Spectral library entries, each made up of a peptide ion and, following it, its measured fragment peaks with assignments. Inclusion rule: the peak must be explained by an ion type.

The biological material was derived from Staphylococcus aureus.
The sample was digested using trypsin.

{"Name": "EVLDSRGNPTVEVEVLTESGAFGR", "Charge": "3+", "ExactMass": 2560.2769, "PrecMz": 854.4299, "data": {"201.124": [29, "a2"], "229.119": [41, "b2"], "342.202": [16, "b3"], "379.210": [16, "y3"], "427.219": [14, "int(PTVE)"], "507.268": [39, "y5"], "575.799": [19, "b11-H2O++"], "594.303": [63, "y6"], "649.324": [47, "b12++"], "698.859": [19, "b13++"], "723.345": [44, "y7"], "763.380": [23, "b14++"], "824.392": [100, "y8"], "871.429": [41, "b8"], "937.476": [73, "y9"], "1036.545": [41, "y10"], "1051.519": [19, "b10-H2O"], "1069.523": [24, "b10"], "1165.585": [35, "y11"], "1168.603": [36, "b11"], "1297.642": [29, "b12"], "1525.746": [22, "b14"]}}
Certainty: firm

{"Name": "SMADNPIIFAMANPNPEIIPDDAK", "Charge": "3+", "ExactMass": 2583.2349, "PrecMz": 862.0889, "data": {"184.109": [8, "int(NP-CO)"], "191.086": [17, "a2"], "212.104": [42, "int(NP)"], "218.151": [12, "y2"], "219.081": [15, "b2"], "227.103": [12, "int(PE)"], "301.116": [6, "int(ADN)"], "333.177": [7, "y3"], "340.189": [14, "int(PEI)"], "453.273": [7, "int(PEII)"], "499.266": [17, "y9++"], "502.161": [7, "b5-NH3"], "519.187": [9, "b5"], "527.248": [8, "y5-H2O"], "542.336": [6, "int(PIIFA)"], "545.259": [100, "y5"], "551.285": [7, "int(PNPEI)"], "599.210": [6, "b6-NH3"], "604.813": [12, "y11++"], "658.345": [28, "y6"], "664.366": [7, "int(PNPEII)"], "712.301": [9, "b7-NH3"], "729.326": [10, "b7"], "771.424": [15, "y7"], "814.417": [6, "a8"], "842.413": [16, "b8"], "900.472": [7, "y8"], "989.476": [6, "b9"], "997.523": [89, "y9"], "1060.517": [14, "b10"], "1111.574": [6, "y10"], "1208.620": [42, "y11"], "1322.670": [8, "y12"]}}
Certainty: firm